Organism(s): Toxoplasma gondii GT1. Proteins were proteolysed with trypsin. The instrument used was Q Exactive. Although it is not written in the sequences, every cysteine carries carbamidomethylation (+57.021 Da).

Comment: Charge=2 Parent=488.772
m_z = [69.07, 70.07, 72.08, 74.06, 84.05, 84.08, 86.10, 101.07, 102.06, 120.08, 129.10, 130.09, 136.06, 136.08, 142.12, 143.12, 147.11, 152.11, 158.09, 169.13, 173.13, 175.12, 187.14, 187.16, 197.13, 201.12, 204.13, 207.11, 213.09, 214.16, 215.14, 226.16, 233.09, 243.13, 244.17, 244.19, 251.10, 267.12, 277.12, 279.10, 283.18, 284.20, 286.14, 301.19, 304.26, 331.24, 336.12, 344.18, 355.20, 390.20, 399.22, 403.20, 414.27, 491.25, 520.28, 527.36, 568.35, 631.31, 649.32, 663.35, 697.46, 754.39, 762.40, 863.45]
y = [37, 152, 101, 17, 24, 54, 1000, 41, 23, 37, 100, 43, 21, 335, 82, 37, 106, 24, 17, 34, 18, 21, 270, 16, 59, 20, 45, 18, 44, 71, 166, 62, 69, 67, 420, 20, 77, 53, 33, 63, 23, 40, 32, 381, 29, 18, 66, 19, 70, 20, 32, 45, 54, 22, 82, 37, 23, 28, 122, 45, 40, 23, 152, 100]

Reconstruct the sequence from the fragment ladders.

A precursor at m/z 488.772 with charge 2+ means a neutral mass of 975.529 Da.

From a start of water plus a proton (19.018), the y ions read from the C-terminal end:
y1 147.11: +128.09 = K
y2 244.17: +97.06 = P
y4 520.28: +276.11 = possibly E + F
y5 649.32: +129.04 = E
y6 762.40: +113.08 = L/I
y7 863.45: +101.05 = T
Step from the last y ion to MH+: 113.09 = L/I

These singly charged ions give only part of the sequence: LTLE<gap 276.11>PK. Any L could be I.

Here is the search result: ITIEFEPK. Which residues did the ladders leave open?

FE accounts for the 276.11 gap (calc. 276.111).
The whole peptide comes to 975.528 Da, against 975.529 measured.

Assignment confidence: 0.99
Annotation:
| m/z | ion |
|---|---|
| 147.11 | y1 |
| 244.17 | y2 |
| 520.28 | y4 |
| 649.32 | y5 |
| 762.40 | y6 |
| 863.45 | y7 |
| 215.14 | b2 |
| 129.10 | y1-H2O |
| 130.09 | y1-NH3 |
| 226.16 | y2-H2O |
| 355.20 | y3-H2O |
| 631.31 | y5-H2O |
| 197.13 | b2-H2O |
| 187.14 | a2 |
| 243.13 | internal-IE |
| 277.12 | internal-EF |
| 344.18 | internal-TIE |
| 390.20 | internal-IEF |
| 491.25 | internal-TIEF |
| 70.07 | Imm-P |
| 74.06 | Imm-T |
| 84.05 | Imm-E-H2O |
| 84.08 | Imm-K-NH3 |
| 86.10 | Imm-L/I |
| 102.06 | Imm-E |
| 120.08 | Imm-F |